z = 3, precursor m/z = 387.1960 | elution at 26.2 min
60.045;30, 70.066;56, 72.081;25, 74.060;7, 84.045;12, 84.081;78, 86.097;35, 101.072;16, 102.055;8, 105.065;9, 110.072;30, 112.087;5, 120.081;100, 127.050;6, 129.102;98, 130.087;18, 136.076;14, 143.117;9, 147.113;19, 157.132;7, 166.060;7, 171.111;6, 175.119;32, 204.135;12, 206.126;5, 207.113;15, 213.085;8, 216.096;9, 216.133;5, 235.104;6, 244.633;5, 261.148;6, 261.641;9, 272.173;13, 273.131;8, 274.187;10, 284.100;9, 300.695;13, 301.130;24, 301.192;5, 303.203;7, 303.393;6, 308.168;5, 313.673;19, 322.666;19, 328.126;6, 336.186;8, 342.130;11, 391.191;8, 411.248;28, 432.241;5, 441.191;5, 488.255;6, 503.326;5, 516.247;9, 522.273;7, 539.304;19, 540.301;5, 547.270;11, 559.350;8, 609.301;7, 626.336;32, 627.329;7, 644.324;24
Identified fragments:
147.113,y(1)
74.060,y(1)²⁺
204.135,y(2)
303.203,y(3)
432.241,y(4)
547.270,y(5)
644.324,y(6)
322.666,y(6)²⁺
391.191,y(7)²⁺
216.133,b(2)
516.247,b(4)
129.102,y(1)-H2O
130.087,y(1)-NH3
60.045,a(1)
342.130,int PDE
70.066,imm. P
72.081,imm. V
84.045,imm. E-H2O
84.081,imm. K-NH3
102.055,imm. E
110.072,imm. H
136.076,imm. Y
Top hit: SKYHPDEVGK, probability 99%
Modified residues: none
Precursor mass error: -0.7 ppm
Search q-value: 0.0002
Observed mass: 1158.566 Da
Order not fixed by the main ion series: S1-K2

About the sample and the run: The material is from Homo sapiens. Conditions of this sample: material: anti-Flag immunoprecipitate from whole-cell lysate; extract: Flag affinity pull-down, SDS-PAGE gel bands. The protease here was trypsin. Instrument used: Q Exactive HF. Fragmentation used: HCD.